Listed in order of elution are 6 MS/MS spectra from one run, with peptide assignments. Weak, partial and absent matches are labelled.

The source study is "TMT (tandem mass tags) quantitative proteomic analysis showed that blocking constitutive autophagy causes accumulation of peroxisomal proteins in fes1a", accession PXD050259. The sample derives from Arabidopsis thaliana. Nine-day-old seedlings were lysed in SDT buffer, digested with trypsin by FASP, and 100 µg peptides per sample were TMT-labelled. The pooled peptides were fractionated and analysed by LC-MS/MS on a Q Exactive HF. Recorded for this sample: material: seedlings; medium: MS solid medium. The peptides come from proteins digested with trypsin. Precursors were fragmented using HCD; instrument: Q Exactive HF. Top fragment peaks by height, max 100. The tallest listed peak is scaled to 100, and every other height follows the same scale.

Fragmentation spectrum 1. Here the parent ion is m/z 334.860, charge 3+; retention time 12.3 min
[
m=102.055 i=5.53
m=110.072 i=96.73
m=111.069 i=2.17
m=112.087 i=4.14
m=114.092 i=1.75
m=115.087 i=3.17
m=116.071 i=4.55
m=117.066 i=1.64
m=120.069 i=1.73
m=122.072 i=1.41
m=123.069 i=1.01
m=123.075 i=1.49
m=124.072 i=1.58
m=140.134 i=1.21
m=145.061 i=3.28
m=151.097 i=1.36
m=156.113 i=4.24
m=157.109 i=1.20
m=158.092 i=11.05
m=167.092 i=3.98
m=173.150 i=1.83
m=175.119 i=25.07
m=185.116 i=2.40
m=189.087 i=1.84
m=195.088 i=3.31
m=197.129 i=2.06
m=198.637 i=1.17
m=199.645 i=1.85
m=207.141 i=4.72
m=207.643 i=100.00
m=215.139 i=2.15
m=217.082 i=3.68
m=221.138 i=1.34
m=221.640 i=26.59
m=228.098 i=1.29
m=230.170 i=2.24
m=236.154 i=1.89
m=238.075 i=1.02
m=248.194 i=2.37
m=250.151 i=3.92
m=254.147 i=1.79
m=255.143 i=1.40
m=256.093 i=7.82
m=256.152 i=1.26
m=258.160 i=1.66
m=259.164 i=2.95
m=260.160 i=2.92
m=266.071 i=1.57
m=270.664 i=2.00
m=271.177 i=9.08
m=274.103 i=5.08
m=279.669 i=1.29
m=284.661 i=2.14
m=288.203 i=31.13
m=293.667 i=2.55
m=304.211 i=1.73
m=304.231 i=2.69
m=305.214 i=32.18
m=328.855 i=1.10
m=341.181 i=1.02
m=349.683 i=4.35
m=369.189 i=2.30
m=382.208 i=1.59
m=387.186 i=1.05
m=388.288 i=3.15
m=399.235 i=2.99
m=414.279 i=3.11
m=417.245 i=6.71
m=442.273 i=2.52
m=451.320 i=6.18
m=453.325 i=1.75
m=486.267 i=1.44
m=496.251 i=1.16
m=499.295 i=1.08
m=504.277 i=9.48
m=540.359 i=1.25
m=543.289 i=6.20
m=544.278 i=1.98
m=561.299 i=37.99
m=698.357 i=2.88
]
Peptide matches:
- (ac)-MVLIDTIR, 0.30
- another sequence or form, 0.70
Ions assigned:
ion	m/z
y2	288.203
y1	175.119
y1-NH3	158.092
y4	504.277
y2-NH3	271.177
imm(R-NH3)	112.087
y4-H2O	486.267
y1-H2O	157.109
parent-H2O³⁺	328.855
b4	499.295

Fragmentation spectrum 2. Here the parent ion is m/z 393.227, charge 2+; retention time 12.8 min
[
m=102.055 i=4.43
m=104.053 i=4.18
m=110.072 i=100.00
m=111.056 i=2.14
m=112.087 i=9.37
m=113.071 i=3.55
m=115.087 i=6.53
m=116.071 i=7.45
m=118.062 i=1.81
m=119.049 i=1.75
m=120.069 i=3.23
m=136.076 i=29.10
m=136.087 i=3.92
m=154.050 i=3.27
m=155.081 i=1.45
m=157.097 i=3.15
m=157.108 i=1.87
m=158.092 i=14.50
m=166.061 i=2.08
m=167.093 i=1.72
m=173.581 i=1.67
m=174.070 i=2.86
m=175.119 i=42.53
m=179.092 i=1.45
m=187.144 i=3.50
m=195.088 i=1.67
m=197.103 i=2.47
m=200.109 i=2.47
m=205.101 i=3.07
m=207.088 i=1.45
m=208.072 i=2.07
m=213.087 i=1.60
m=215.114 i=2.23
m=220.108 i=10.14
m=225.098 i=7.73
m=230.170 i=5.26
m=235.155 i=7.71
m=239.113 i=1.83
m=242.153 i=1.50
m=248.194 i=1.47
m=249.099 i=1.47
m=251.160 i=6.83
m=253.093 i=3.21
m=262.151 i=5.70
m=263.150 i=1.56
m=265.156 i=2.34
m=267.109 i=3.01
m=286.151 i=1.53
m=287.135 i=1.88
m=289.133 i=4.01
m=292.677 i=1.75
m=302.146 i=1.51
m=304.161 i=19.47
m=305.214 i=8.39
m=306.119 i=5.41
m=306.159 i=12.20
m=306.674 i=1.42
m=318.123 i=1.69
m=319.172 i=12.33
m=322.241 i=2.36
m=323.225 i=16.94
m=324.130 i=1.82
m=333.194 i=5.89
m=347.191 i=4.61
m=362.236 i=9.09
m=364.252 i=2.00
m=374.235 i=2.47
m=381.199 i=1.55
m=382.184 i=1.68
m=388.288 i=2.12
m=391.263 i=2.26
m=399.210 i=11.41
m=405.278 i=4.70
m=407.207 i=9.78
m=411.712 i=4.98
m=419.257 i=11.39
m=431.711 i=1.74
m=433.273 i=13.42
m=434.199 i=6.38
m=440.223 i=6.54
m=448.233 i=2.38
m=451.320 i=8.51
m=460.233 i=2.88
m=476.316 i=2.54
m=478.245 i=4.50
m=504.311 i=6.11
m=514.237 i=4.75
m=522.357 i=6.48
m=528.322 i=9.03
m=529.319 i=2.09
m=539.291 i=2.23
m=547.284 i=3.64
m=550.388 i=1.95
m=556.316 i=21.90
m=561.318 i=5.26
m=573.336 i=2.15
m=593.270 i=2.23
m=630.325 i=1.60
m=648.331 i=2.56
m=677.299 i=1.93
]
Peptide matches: not identified

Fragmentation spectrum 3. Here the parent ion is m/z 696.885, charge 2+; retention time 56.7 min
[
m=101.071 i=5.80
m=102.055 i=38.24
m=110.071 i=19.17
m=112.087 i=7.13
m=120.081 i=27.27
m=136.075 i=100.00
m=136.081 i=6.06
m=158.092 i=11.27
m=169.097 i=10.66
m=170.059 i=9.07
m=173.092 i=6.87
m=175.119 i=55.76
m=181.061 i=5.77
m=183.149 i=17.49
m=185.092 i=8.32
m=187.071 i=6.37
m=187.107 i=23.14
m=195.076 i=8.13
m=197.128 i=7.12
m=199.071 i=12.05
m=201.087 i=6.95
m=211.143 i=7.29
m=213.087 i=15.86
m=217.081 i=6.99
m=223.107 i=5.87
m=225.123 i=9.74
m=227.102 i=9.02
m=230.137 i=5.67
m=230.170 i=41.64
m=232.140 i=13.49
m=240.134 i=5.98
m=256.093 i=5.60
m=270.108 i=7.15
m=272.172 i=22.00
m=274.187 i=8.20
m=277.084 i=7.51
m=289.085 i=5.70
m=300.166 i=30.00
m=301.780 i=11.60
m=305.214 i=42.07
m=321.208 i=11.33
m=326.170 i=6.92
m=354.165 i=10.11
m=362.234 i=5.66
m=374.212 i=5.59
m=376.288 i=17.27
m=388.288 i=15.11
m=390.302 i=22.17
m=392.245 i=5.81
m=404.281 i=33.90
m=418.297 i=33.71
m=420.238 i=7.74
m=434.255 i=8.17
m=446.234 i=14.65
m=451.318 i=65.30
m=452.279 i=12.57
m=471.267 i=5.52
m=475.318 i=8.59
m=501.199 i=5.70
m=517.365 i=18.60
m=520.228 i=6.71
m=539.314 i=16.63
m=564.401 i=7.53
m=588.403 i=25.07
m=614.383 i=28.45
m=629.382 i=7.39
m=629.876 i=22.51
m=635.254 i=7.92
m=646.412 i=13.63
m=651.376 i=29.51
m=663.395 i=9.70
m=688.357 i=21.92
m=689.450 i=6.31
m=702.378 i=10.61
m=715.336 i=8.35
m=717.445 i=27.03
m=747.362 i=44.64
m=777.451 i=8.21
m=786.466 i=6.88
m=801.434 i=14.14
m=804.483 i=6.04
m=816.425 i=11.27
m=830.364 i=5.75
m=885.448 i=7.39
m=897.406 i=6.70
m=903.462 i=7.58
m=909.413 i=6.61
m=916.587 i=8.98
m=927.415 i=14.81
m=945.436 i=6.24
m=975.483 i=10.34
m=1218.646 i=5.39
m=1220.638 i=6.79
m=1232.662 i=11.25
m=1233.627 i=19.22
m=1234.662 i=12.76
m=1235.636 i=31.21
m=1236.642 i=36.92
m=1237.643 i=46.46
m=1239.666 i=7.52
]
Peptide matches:
- (tmtpro)-ILDATEAAER, 0.55
- another sequence or form, 0.45
Ions assigned:
ion	m/z
y1	175.119
y7	747.362
intact tag	305.214
imm(E)	102.055
b1	418.297
b4	717.445
a1	390.302
y4	446.234
b3	646.412
y1-NH3	158.092
imm(R-NH3)	112.087
a4	689.450
b9	1218.646

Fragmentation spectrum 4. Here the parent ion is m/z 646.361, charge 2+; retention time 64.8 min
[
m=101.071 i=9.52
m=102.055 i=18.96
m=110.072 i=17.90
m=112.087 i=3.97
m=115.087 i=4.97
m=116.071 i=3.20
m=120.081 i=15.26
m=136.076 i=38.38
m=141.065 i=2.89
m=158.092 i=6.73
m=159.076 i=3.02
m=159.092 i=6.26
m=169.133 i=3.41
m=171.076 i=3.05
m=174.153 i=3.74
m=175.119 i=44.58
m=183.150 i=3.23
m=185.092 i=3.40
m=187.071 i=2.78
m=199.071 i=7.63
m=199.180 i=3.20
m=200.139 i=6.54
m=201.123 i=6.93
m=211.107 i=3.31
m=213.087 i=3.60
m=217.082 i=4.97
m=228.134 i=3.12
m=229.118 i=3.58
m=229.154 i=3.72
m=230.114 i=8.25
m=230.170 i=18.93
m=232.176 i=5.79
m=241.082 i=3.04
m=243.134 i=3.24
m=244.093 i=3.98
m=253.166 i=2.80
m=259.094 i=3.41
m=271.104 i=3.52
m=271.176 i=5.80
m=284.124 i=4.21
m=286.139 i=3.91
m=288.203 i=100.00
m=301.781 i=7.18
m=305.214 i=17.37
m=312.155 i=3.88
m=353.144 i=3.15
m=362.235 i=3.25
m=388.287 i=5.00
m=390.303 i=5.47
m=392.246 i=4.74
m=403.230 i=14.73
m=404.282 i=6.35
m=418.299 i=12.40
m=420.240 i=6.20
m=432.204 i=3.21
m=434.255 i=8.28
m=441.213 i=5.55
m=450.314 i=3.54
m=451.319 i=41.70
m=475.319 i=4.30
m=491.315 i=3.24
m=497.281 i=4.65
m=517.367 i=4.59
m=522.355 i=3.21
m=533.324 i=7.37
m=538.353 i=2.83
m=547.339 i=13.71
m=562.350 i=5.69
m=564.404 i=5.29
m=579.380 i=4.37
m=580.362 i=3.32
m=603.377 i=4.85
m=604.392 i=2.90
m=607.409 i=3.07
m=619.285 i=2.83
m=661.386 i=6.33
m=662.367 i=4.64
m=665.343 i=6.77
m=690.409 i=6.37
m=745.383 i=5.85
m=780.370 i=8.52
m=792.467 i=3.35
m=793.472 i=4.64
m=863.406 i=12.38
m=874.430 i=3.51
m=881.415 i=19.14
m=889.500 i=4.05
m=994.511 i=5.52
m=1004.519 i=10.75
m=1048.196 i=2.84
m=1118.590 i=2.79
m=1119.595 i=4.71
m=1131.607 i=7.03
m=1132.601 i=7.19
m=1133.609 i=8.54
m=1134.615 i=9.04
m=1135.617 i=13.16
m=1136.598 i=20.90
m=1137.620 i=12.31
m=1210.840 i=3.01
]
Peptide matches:
- (tmtpro)-LENLDDLR, 0.80
- another sequence or form, 0.20
Ions assigned:
ion	m/z
y2	288.203
y1	175.119
imm(E)	102.055
intact tag	305.214
y3	403.230
b2	547.339
b1	418.299
b6	1004.519
y1-NH3	158.092
b3	661.386
y6	745.383
y2-NH3	271.176
a1	390.303
b5	889.500
imm(R-NH3)	112.087
y7	874.430

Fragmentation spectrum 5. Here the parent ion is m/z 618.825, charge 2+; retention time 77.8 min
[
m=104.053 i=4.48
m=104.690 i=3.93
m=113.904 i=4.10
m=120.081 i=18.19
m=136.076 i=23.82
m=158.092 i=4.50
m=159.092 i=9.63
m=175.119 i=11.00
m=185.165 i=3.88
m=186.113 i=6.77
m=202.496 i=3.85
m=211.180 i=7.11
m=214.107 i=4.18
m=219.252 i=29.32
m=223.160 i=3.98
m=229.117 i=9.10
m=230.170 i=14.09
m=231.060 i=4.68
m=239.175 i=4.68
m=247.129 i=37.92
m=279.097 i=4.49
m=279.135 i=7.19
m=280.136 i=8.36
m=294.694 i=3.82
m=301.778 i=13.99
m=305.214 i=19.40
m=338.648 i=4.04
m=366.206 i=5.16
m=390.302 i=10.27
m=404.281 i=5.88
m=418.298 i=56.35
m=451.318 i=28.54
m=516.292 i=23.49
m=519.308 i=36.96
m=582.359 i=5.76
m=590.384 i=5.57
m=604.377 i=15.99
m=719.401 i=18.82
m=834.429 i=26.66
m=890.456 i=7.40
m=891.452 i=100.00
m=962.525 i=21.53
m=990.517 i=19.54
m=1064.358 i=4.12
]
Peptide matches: none found

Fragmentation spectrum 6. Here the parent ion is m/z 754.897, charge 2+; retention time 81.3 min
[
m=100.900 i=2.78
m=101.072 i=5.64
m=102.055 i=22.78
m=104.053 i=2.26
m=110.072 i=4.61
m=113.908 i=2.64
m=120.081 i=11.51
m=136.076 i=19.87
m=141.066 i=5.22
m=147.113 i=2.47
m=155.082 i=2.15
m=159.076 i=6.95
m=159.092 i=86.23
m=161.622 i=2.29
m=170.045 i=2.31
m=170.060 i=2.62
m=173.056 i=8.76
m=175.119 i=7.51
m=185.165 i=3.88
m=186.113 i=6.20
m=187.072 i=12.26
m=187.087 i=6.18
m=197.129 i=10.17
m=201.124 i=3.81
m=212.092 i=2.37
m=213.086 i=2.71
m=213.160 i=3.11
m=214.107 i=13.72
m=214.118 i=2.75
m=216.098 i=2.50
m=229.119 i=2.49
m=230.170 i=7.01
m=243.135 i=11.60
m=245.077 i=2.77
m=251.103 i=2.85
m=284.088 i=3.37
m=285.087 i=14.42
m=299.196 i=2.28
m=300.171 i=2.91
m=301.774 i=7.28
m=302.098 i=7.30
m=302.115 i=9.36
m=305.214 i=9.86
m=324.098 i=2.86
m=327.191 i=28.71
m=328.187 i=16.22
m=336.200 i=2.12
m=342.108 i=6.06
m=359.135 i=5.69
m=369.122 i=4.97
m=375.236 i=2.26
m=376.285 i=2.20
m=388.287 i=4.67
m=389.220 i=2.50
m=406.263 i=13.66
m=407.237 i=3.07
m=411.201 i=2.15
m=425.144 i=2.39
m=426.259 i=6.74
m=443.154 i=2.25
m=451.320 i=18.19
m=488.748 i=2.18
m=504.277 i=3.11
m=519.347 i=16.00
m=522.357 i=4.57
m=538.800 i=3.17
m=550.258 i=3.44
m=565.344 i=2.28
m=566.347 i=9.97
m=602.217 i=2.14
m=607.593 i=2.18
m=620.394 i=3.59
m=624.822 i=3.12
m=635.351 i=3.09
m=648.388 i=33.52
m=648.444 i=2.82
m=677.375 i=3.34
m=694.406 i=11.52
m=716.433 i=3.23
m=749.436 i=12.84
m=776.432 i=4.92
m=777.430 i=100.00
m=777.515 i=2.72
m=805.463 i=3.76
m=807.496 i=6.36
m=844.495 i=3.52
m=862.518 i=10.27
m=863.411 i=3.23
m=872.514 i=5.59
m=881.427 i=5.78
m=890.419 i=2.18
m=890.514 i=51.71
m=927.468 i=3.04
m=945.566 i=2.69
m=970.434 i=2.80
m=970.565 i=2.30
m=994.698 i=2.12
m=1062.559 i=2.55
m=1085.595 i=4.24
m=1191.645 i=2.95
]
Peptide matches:
- (tmtpro)-TIEELWDGEI, 0.30
- (tmtpro)-TLEELWDGEI, 0.30
- another sequence or form, 0.40
Mass alone cannot separate the I and L versions.
Ions assigned for the first candidate:
ion	m/z
b4	777.430
imm(W)	159.092
b5	890.514
b3	648.388
imm(E)	102.055
b2	519.347
b1	406.263
a4	749.436
y2-H2O	243.135
a5	862.518
intact tag	305.214
internal DGE	302.098
internal WDG	359.135
b5-H2O	872.514
a3	620.394
internal DGE-H2O	284.088